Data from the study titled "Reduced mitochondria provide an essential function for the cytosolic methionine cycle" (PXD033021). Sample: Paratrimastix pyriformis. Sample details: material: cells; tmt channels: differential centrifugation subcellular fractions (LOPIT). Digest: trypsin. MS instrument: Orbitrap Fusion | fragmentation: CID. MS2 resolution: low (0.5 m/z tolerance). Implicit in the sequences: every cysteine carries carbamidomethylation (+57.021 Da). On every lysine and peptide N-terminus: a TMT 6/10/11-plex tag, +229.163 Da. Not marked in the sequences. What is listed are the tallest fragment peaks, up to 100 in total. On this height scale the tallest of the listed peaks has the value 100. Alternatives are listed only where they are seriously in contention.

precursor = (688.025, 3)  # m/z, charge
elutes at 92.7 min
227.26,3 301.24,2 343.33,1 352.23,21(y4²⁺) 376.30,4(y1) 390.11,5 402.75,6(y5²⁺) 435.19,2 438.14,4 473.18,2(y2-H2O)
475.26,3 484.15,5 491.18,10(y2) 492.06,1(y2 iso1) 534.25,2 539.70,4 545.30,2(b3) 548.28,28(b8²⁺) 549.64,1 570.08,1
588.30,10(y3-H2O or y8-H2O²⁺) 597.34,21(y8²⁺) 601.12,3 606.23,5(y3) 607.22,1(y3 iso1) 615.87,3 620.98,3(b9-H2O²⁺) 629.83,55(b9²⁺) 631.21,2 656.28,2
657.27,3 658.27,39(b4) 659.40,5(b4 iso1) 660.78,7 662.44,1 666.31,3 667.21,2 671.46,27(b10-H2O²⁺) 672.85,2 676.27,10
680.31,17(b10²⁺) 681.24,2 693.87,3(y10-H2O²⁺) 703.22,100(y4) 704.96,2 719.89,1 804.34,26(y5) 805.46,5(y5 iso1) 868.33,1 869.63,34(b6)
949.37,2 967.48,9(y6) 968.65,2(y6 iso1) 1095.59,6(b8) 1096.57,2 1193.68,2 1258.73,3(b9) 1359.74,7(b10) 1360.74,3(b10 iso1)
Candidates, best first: {"APM(+15.99)IPNPEYTPDDK": "high"}
Elemental formula: C86[13C]8H146N18[15N]2O29S | Calculated monoisotopic mass: 2061.0494 Da | Backbone bonds with an ion: 9 of 13 | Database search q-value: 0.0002 | Protein match: Calnexin 1 (PAPYR_8154, A0ABQ8UFE8) | Residues: 330-343 | Protein's organism: Paratrimastix pyriformis | Order not shown by the fragments: A1-M3, P5-N6, P7-E8